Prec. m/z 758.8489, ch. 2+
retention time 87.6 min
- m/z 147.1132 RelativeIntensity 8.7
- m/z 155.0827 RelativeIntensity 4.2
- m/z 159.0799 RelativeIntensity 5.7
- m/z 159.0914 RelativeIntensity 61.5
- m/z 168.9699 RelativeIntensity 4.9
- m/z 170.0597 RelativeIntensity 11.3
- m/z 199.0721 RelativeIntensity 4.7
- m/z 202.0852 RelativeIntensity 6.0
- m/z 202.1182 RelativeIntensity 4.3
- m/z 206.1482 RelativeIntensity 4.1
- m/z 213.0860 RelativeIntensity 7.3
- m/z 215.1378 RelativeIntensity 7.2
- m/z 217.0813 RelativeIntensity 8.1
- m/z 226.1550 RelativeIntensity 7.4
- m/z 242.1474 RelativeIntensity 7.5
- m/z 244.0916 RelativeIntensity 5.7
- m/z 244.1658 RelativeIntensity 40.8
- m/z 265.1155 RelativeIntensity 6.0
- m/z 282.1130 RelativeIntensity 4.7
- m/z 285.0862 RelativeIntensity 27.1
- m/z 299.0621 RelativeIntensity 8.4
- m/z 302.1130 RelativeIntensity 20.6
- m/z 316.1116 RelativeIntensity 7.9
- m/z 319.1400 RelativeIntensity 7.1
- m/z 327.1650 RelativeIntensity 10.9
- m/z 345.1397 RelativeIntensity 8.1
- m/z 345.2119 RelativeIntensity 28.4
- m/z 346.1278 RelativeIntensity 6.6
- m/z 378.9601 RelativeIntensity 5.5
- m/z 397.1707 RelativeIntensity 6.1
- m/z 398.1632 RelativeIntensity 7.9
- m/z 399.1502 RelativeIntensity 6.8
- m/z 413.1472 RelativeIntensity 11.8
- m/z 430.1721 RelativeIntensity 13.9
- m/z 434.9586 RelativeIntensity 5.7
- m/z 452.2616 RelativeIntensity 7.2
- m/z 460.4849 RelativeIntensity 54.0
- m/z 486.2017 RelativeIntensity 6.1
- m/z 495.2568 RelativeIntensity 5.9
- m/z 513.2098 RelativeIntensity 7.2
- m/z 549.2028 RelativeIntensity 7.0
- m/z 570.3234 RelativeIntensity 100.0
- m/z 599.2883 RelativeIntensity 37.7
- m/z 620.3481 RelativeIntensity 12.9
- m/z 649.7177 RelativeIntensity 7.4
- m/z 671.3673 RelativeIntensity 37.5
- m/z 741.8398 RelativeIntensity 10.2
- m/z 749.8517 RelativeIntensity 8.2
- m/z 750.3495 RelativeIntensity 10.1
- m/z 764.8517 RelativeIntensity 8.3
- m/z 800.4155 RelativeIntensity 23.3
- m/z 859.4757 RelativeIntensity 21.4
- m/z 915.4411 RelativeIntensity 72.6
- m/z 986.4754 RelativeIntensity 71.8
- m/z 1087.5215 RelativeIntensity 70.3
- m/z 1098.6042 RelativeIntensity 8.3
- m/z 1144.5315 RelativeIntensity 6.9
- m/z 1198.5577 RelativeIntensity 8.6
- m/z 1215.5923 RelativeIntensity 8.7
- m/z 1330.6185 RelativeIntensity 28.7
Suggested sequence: WDQTADQ[+0.9840]TPGATPK
Estimated probability: 0.99
Other contenders: none close
Modifications: deamidation on Q7
Molecular formula: C65H97N17O25
Theoretical neutral mass: 1515.6842 Da
Precursor mass error: -0.6 ppm
Intensity explained: 69%
Measured neutral mass: 1515.683 Da
Annotated peaks:
147.11,y1
155.08,int. PG
159.09,imm(W)
226.16,y2-H2O
244.09,int. DQ
244.17,y2
302.11,b2
316.11,int. ADQ[+0.9840]
327.17,int. TPGA
345.14,int. DQT
345.21,y3
413.15,b3-NH3
430.17,b3
513.21,b4-H2O
570.32,y6
599.29,y12-H2O^2
671.37,y7
749.85,prec-H2O^2
750.35,prec-NH3^2
800.42,y8
915.44,y9
986.48,y10
1087.52,y11
1198.56,y12-NH3
1215.59,y12
1330.62,y13

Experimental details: The biological source of the sample is Homo sapiens. Sample details: strain: U2OS; material: whole cell lysate; method: SILAC (light vs heavy arginine), Q Exactive Top10 DDA. The sample was digested using trypsin. Fragmentation was done with HCD.